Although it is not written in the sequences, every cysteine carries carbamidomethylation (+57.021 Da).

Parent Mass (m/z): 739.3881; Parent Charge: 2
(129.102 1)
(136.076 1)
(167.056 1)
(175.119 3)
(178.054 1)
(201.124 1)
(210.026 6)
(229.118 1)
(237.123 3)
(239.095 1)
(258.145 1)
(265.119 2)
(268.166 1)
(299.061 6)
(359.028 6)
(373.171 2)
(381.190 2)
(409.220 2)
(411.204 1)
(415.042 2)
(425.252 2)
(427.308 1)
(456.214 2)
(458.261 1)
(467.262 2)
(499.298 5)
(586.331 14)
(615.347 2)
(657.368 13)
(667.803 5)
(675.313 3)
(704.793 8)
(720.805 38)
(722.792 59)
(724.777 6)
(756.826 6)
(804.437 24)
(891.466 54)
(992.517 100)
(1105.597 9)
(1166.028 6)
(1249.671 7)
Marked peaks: 175.119 (y1), 201.124 (a2), 229.118 (b2), 258.145 (int SGL), 268.166 (int PAV), 373.171 (b4), 425.252 (y4-NH3), 499.298 (y5), 586.331 (y6), 657.368 (y7), 804.437 (y8), 891.466 (y9), 992.517 (y10), 1105.597 (y11)
Peptide call: LDSGLTSFASGPAVR
Est. probability: 99%
Lower-ranked matches: nothing close
Elemental formula: C64H104N18O22
Monoisotopic mass: 1476.7573 Da
Mass error: +3.0 ppm
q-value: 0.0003
Organism: Chlamydomonas reinhardtii
Precursor neutral mass: 1476.762 Da

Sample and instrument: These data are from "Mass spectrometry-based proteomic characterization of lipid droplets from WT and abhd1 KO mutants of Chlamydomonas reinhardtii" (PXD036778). The biological source of the sample is Chlamydomonas reinhardtii. Experimental condition: material: isolated lipid droplets; treatment: nitrogen starvation; genotype: wild type. Digest: trypsin. These spectra were measured on Q Exactive HF.